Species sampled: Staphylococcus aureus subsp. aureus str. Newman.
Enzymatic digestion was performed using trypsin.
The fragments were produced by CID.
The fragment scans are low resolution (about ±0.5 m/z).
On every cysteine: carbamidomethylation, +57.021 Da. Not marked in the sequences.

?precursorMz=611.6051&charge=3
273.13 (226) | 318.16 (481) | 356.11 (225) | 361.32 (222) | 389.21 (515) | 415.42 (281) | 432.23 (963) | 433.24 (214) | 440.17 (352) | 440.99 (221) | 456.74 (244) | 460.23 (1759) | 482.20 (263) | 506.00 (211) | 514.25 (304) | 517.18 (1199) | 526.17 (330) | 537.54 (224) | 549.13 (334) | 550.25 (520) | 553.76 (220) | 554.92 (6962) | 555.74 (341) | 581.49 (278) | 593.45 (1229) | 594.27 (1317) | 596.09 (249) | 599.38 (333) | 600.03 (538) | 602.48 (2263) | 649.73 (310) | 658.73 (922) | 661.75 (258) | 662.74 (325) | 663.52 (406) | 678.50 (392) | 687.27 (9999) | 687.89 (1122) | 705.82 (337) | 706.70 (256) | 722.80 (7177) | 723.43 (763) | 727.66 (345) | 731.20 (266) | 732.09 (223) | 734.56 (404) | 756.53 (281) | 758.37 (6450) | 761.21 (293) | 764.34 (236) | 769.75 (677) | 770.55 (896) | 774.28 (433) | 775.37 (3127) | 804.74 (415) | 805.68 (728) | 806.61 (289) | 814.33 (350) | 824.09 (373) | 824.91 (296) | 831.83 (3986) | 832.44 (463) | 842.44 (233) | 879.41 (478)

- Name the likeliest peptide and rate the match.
  GLFAAGECDFSQHGGNR[Label:13C(6)15N(4)], 0.99

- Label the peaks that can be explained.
  318.16 = b3 | 356.11 = y3 | 389.21 = b4 | 432.23 = a5 | 456.74 = y8++ | 460.23 = b5 | 514.25 = y9++ | 517.18 = b6 | 550.25 = y5 | 554.92 = y15+++ | 594.27 = y10++ | 658.73 = y11++ | 687.27 = y12++ | 722.80 = y13++ | 758.37 = y14++ | 831.83 = y15++

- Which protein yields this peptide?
  succinate dehydrogenase (sdhA, A0A0H3K851), residues 370 to 386.